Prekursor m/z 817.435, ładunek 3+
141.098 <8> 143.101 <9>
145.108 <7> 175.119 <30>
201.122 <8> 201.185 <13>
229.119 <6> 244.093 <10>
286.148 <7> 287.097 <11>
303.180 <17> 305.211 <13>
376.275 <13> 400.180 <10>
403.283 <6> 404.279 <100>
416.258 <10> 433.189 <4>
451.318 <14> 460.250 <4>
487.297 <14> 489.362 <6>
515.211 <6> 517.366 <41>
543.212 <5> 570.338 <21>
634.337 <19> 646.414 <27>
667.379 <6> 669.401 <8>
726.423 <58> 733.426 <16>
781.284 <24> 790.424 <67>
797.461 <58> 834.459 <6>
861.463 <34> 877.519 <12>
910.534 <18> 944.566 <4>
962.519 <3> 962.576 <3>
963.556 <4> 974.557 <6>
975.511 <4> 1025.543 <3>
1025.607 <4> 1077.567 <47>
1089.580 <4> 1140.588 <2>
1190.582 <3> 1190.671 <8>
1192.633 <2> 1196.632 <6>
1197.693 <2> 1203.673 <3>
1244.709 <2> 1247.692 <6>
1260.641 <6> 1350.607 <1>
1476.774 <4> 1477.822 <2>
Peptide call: (itraq8)-VIESTQDLGNDLAGVM(ox)ALQR, confident, 99%
Mods: an iTRAQ 8-plex tag on the N-terminus and oxidation on M16 | Formula: C96[13C]7H176N29[15N]O36S | Matched intensity: 75% | Bonds covered: 16 of 19 | From protein: Spectrin beta chain, non-erythrocytic 1 (SPTBN1, Q01082) | Position in protein: 977-996 | Taxon: Homo sapiens | Residues the ladder does not order: T5-D7, G14-V15
Identified fragments:
141.098 <8> [unassigned] 143.101 <9> [unassigned]
145.108 <7> [unassigned] 175.119 <30> [y1]
201.122 <8> [int. DL-CO] 201.185 <13> [unassigned]
229.119 <6> [int. DL] 244.093 <10> [int. QD]
286.148 <7> [y2-NH3] 287.097 <11> [int. GND]
303.180 <17> [y2] 305.211 <13> [whole tag]
376.275 <13> [unassigned] 400.180 <10> [unassigned]
403.283 <6> [unassigned] 404.279 <100> [b1]
416.258 <10> [y3] 433.189 <4> [unassigned]
451.318 <14> [unassigned] 460.250 <4> [unassigned]
487.297 <14> [y4] 489.362 <6> [a2]
515.211 <6> [unassigned] 517.366 <41> [b2]
543.212 <5> [unassigned] 570.338 <21> [y5-CH4SO]
634.337 <19> [y5] 646.414 <27> [b3]
667.379 <6> [unassigned] 669.401 <8> [unassigned]
726.423 <58> [y7-CH4SO] 733.426 <16> [b4]
781.284 <24> [unassigned] 790.424 <67> [y7]
797.461 <58> [y8-CH4SO] 834.459 <6> [unassigned]
861.463 <34> [y8] 877.519 <12> [unassigned]
910.534 <18> [unassigned] 944.566 <4> [unassigned]
962.519 <3> [unassigned] 962.576 <3> [unassigned]
963.556 <4> [unassigned] 974.557 <6> [y9]
975.511 <4> [unassigned] 1025.543 <3> [unassigned]
1025.607 <4> [unassigned] 1077.567 <47> [b7]
1089.580 <4> [y10] 1140.588 <2> [unassigned]
1190.582 <3> [unassigned] 1190.671 <8> [b8]
1192.633 <2> [unassigned] 1196.632 <6> [unassigned]
1197.693 <2> [unassigned] 1203.673 <3> [unassigned]
1244.709 <2> [unassigned] 1247.692 <6> [b9]
1260.641 <6> [y12] 1350.607 <1> [unassigned]
1476.774 <4> [b11] 1477.822 <2> [unassigned]

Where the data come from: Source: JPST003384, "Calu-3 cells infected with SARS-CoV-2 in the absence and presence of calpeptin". Sample: Homo sapiens. Sample details: strain: Calu-3; material: cells. The digesting enzyme was trypsin. Mass spectrometer used: TripleTOF 5600.